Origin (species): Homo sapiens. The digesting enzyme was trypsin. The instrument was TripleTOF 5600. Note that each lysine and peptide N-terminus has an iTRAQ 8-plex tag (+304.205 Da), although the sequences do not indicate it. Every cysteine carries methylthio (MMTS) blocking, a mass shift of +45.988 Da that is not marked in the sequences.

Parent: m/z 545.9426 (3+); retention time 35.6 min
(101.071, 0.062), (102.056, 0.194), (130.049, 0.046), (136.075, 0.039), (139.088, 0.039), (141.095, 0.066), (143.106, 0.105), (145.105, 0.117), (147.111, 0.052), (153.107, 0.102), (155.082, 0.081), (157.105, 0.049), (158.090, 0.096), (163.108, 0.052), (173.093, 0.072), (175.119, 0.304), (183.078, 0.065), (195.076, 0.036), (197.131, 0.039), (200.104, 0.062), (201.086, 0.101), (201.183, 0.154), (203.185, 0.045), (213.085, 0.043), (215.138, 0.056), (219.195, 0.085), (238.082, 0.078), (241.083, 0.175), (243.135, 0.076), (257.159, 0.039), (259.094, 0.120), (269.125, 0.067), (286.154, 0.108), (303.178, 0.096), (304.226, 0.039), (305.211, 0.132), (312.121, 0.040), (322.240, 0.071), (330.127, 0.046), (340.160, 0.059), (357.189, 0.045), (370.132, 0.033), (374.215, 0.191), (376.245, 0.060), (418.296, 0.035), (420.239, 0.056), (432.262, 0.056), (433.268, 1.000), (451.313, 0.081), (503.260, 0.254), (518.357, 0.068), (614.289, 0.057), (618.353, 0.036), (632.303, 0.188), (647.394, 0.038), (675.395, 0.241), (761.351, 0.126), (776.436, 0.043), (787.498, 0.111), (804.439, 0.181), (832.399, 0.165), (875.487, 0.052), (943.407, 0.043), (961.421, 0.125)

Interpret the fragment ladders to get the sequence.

Precursor m/z = 545.9426, charge = 3+, neutral mass = 1634.806 Da.

The y series goes from the C-terminus, and its starting value is water plus a proton (19.018):
y1 175.119: +156.101 = R
y2 303.178: +128.059 = Q
y3 374.215: +71.037 = A
y4 503.260: +129.045 = E
y5 632.303: +129.043 = E
y6 761.351: +129.048 = E
y8 961.421: +200.070 = a gap consistent with A + E
MH+ exceeds the last y ion by 674.39, corresponding to an unread stretch

The b series is read from the N-terminus and starts from a proton (1.007):
b1 433.268: +432.261 = Q with the terminal +304.21
b3 675.395: +242.127 = a gap consistent with E + L/I
b4 804.439: +129.044 = E
b5 875.487: +71.048 = A

From these steps alone: Q[gap 242.127]EAEEEAQR.

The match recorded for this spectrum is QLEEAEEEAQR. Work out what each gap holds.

242.127: LE, 242.127 by calculation
Calculated mass 1634.805 Da; observed 1634.806 Da.

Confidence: secure, 99%
Annotated peaks:
b1	433.268
y1	175.119
y4	503.260
b3	675.395
imm E	102.056
y3	374.215
y5	632.303
b4	804.439
int(EE-H2O)	241.083
cleaved tag	305.211
y6	761.351
y8	961.421
int(EE)	259.094
y2-NH3	286.154
int(EA)	201.086
y2	303.178
y1-NH3	158.090
int(LE)	243.135
int(EA-CO)	173.093
a2	518.357
int(EA-H2O)	183.078
int(AQ)	200.104
imm Q	101.071
y5-H2O	614.289
int(LE-CO)	215.138
b5	875.487
y3-NH3	357.189
y8-H2O	943.407
a3	647.394